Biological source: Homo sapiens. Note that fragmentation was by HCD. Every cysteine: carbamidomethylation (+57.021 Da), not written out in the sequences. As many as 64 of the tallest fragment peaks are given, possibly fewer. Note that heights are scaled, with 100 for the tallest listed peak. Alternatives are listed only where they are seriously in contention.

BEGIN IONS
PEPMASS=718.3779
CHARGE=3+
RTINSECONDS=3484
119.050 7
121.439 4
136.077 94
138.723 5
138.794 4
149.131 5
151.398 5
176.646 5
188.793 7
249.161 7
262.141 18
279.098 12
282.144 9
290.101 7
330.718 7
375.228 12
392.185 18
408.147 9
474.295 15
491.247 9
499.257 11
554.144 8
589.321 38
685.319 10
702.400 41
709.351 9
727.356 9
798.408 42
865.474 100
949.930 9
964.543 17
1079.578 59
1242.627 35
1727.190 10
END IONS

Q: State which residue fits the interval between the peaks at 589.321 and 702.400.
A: Here the gap is 113.079, a match for leucine or isoleucine (L/I) with its residue mass of 113.084.

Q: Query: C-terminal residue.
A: K (lysine).

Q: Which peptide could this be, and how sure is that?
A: QAVAEIDALYDVYLDVIDK [99%]

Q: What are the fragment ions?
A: immonium Y 136.077 | y2 262.141 | internal-YD 279.098 | b3-17 282.144 | y3 375.228 | internal-LYD 392.185 | y4 474.295 | b5 499.257 | y5 589.321 | y6 702.400 | b7-18 709.351 | b7 727.356 | b8 798.408 | y7 865.474 | y8 964.543 | y9 1079.578 | y10 1242.627

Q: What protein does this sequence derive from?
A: Deoxyribonuclease-1-like 2 (DNASE1L2, Q92874), residues 175 to 193.

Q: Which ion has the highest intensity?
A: mz=865.474; ion=y7; description=the last 7 residues (YLDVIDK), charge 1+